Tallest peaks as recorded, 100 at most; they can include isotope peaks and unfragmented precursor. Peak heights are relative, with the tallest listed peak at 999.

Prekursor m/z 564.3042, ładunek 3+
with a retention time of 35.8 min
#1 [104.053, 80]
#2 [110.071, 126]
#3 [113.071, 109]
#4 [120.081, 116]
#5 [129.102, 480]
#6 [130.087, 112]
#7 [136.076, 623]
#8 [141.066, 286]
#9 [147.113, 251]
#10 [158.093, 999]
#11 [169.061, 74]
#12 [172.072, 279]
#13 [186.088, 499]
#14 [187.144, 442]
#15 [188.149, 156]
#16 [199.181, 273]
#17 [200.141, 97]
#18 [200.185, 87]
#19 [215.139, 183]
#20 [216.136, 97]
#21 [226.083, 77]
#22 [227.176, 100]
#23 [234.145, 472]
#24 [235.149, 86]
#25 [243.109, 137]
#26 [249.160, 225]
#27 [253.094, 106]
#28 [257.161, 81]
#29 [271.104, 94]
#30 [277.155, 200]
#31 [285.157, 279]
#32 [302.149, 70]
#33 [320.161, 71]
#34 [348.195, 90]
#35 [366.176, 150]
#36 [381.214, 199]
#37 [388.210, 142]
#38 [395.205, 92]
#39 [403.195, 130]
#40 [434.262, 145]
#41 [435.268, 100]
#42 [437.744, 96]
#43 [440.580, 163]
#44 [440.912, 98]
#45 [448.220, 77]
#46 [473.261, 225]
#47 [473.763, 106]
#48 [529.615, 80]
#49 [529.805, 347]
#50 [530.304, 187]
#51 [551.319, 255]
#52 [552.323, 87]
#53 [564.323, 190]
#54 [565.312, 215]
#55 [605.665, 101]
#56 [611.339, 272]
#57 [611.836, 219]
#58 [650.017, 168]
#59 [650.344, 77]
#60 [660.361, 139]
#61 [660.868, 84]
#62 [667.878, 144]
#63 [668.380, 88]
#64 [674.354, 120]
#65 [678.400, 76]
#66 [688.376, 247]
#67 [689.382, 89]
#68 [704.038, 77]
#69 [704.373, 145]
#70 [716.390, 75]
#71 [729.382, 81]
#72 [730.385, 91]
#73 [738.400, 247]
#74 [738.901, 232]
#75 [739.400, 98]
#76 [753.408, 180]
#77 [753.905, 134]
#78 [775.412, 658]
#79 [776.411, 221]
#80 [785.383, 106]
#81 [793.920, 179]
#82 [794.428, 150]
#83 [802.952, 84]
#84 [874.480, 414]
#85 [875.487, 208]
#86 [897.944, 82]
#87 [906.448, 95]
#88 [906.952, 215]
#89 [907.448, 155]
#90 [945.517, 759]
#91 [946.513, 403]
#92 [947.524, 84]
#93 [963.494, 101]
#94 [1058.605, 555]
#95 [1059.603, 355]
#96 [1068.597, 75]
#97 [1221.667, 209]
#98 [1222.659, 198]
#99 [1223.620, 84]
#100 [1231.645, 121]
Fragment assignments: 147.113: y1 | 234.145: y2 | 381.214: y3 | 551.319: y5 | 688.376: y6 | 775.412: y7 | 388.210: y7(2+) | 874.480: y8 | 437.744: y8(2+) | 945.517: y9 | 473.261: y9(2+) | 1058.605: y10 | 529.805: y10(2+) | 1221.667: y11 | 611.339: y11(2+) | 667.878: y12(2+) | 753.408: y14(2+) | 186.088: b2 | 243.109: b3 | 729.382: b14(2+) | 129.102: y1-H2O | 130.087: y1-NH3 | 216.136: y2-H2O | 716.390: y13-NH3(2+) | 169.061: b2-NH3 | 226.083: b3-NH3 | 158.093: a2 | 172.072: GN internal | 249.160: LY-CO internal | 277.155: LY internal | 285.157: GNL internal | 348.195: YLA internal | 395.205: AVSH internal | 448.220: GNLY internal | 110.071: immonium H | 120.081: immonium F | 136.076: immonium Y | 235.149: y2 iso1 | 473.763: y9(2+) iso1 | 530.304: y10(2+) iso1 | 552.323: y5 iso1 | 611.836: y11(2+) iso1 | 668.380: y12(2+) iso1 | 689.382: y6 iso1 | 753.905: y14(2+) iso1 | 776.411: y7 iso1 | 875.487: y8 iso1 | 946.513: y9 iso1 | 947.524: y9 iso2 | 1059.603: y10 iso1
ID: NAGNLYLAVSHGIFSK
Chance of being right: 99%
PTMs: none; Monoisotopic mass: 1689.8839 Da; Error: +4.1 ppm; Explained intensity: 65%; Backbone bonds with an ion: 13 of 15; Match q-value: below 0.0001; Protein match: Ribose-phosphate pyrophosphokinase (Celly_1697, F0RAW5); Organism: Cellulophaga lytica; Observed mass: 1689.891 Da

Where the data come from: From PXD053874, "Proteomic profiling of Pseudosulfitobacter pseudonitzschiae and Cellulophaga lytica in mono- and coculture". The study's record names Cellulophaga lytica and Pseudosulfitobacter pseudonitzschiae. Sample details: material: cells from agar colonies; medium: RMAR agar (1.2% agar). Digestion protease: trypsin. How were the spectra acquired? On Orbitrap Exploris 480, using HCD.